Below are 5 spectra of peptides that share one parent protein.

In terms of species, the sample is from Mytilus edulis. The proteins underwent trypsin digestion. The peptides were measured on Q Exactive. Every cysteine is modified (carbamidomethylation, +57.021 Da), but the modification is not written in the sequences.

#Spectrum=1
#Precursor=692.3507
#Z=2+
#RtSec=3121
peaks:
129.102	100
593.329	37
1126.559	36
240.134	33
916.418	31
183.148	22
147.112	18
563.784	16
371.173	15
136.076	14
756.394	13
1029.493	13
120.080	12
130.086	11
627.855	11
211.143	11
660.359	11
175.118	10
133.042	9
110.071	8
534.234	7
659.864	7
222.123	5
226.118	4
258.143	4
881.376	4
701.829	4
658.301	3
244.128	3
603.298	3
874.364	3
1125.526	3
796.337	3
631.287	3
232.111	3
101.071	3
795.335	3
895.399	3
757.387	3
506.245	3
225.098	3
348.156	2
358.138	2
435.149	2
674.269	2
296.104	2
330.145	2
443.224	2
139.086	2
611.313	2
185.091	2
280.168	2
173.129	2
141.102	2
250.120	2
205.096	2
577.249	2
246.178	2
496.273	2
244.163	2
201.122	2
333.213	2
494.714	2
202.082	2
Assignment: EKPLCYPYSVK - near certain
Marked peaks:
y1	147.11
y2	246.18
y3	333.21
y4	496.27
y5	593.33
y6	756.39
y7	916.42
y8	1029.49
y9	1126.56
y9++	563.78
b2	258.14
y1-H2O	129.10
y1-NH3	130.09
y8-H2O++	506.25
b2-H2O	240.13
int PL-CO	183.15
int PL	211.14
int PYS-H2O	330.15
int PYS	348.16
int PLC	371.17
int PLCY	534.23
int PLCYP	631.29
immonium C(cam)	133.04
immonium Y	136.08

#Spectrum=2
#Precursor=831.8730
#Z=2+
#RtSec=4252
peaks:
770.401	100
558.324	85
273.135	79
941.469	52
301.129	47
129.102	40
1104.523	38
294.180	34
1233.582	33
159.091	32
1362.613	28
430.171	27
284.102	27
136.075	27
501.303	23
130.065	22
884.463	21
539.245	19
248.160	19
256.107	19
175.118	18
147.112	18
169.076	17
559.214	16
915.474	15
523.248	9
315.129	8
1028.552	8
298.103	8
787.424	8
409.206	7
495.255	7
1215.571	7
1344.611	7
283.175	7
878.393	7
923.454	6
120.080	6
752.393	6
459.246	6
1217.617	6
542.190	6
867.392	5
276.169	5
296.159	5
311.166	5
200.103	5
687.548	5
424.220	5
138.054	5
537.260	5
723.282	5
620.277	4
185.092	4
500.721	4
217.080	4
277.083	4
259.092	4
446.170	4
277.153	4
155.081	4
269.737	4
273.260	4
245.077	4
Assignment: NWEEYGNPDGPGVTK - near certain
Marked peaks:
y1	147.11
y2	248.16
y5	501.30
y6	558.32
y8	770.40
y10	941.47
y11	1104.52
y12	1233.58
y13	1362.61
b2	301.13
b3	430.17
b4	559.21
y1-H2O	129.10
y8-H2O	752.39
y10-H2O	923.45
y12-H2O	1215.57
y13-H2O	1344.61
b2-NH3	284.10
b4-NH3	542.19
a2	273.14
int GP	155.08
int EE	259.09
int PDGPGV	523.25
immonium Y	136.08
immonium W	159.09

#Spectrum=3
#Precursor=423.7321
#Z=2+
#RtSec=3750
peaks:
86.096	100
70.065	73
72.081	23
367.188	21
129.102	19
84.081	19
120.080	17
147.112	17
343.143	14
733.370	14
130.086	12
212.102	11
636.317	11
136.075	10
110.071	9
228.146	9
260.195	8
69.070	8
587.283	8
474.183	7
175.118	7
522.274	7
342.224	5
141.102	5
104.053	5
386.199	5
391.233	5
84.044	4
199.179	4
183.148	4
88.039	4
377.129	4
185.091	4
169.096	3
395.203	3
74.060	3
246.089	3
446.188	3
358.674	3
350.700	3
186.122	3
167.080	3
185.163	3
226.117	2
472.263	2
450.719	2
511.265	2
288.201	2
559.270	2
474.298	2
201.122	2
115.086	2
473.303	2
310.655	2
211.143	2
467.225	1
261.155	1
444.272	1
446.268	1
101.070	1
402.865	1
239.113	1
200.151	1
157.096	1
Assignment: IPNMMLK - near certain
Marked peaks:
y1	147.11
y2	260.20
y3	391.23
y4	522.27
y5	636.32
y6	733.37
y6++	367.19
b2	211.14
y1-H2O	129.10
y1-NH3	130.09
y6-NH3++	358.67
a2	183.15
int PN	212.10
int NM	246.09
int PNM	343.14
int NMM	377.13
int PNMM	474.18
immonium P	70.07
immonium K-NH3	84.08
immonium L/I	86.10
immonium M	104.05

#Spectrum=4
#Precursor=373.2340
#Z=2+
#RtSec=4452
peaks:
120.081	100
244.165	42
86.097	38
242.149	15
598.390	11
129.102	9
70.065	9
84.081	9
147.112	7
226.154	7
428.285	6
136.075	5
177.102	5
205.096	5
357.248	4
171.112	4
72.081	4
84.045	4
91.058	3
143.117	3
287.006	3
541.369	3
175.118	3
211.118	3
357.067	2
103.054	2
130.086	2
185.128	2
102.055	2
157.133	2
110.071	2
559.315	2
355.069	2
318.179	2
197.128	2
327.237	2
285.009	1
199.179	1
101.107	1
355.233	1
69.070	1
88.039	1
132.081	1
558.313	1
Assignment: FGIALPK - near certain
Marked peaks:
y1	147.11
y2	244.17
y3	357.25
y4	428.29
y5	541.37
y6	598.39
b2	205.10
b3	318.18
y1-H2O	129.10
y1-NH3	130.09
y2-H2O	226.15
a2	177.10
int GI-CO	143.12
int IA-CO	157.13
int GI	171.11
int IA	185.13
int GIA	242.15
int GIAL	355.23
immonium P	70.07
immonium K-NH3	84.08
immonium L/I	86.10
immonium K	101.11
immonium F	120.08

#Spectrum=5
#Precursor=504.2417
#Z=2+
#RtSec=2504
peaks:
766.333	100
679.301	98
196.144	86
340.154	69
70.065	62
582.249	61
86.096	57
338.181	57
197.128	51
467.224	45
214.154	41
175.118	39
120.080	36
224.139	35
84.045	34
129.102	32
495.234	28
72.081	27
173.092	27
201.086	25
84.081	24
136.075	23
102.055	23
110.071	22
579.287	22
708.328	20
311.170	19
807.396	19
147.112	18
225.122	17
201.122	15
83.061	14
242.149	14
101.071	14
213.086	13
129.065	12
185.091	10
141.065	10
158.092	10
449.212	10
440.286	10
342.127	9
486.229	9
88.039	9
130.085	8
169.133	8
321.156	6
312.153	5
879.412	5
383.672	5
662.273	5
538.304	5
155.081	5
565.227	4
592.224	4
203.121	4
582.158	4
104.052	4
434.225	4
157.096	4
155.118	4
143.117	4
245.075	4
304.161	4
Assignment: QLSPDEYR - near certain
Marked peaks:
y1	175.12
y2	338.18
y3	467.22
y4	582.25
y5	679.30
y5++	340.15
y6	766.33
y6++	383.67
y7	879.41
b2	242.15
y1-NH3	158.09
y2-NH3	321.16
y3-H2O	449.21
y4-NH3	565.23
y5-NH3	662.27
b2-H2O	224.14
b2-NH3	225.12
b3-H2O	311.17
b3-NH3	312.15
a1	101.07
a2	214.15
parent-H2O++	495.23
int SP-CO	157.10
int SP	185.09
int LS	201.12
int PD	213.09
int DE	245.08
int PDE	342.13
immonium P	70.07
immonium E-H2O	84.05
immonium L/I	86.10
immonium D	88.04
immonium E	102.06
immonium Y	136.08

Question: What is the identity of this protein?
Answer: SEC63 (MEDL_59990, A0A8S3V030).

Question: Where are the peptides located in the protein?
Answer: NWEEYGNPDGPGVTK (161-175), FGIALPK (176-182), IPNMMLK (239-245), EKPLCYPYSVK (291-301), QLSPDEYR (433-440).

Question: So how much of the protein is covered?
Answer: 6%, that is 48 of 765 residues.